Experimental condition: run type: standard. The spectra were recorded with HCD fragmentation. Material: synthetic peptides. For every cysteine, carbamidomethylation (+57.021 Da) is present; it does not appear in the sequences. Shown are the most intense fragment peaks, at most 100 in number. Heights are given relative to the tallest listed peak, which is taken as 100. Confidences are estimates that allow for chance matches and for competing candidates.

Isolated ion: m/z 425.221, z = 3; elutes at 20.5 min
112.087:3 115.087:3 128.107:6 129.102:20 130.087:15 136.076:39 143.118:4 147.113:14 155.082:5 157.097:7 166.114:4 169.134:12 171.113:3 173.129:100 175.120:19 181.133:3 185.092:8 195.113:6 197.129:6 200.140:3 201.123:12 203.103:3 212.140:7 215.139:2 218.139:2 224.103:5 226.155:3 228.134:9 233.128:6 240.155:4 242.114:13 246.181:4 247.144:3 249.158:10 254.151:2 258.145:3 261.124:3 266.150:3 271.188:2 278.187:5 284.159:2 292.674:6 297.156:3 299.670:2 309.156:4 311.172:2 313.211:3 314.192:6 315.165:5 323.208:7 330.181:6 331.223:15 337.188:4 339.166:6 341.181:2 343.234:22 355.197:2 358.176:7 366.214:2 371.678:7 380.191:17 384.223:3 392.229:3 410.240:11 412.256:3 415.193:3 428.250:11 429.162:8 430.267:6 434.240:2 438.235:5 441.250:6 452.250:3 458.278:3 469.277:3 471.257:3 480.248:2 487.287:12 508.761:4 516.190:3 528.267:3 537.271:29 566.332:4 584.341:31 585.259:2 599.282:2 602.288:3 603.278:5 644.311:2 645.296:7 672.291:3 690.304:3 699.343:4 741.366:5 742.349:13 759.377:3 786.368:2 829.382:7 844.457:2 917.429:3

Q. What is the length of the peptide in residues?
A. Its length is 12 residues.

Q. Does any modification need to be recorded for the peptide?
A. Nope.

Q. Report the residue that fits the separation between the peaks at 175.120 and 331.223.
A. Between the peaks lies a gap of 156.103, matching arginine (R), for which the residue mass is 156.101.

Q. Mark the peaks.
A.
175.120,y1 +R
331.223,y2 +R
166.114,y2^2
759.377,y6
380.191,y6^2
480.248,y8^2 +IS
508.761,y9^2 +G
537.271,y10^2 +G
201.123,b2 +SL
258.145,b3 +G
315.165,b4 +G
428.250,b5 +I
313.211,y2-18
314.192,y2-17
644.311,y5-18
645.296,y5-17
741.366,y6-18
742.349,y6-17
371.678,y6-17^2
829.382,y7-17
415.193,y7-17^2
528.267,y10-18^2
297.156,b4-18
410.240,b5-18
173.129,a2
228.134,int. LGG
355.197,int. GISP
429.162,int. PSED
112.087,imm(R-17)

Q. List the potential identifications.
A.
* SLGGISPSEDRR (0.99)
Likely co-fragmented peptide: TTKPPYPGSPVK, charge 3, m/z 424.57; its peaks: y1 147.113, b2 203.103, y2 246.181, y3 343.234, y4 430.267, y5 487.287, y6 584.341, y8 844.457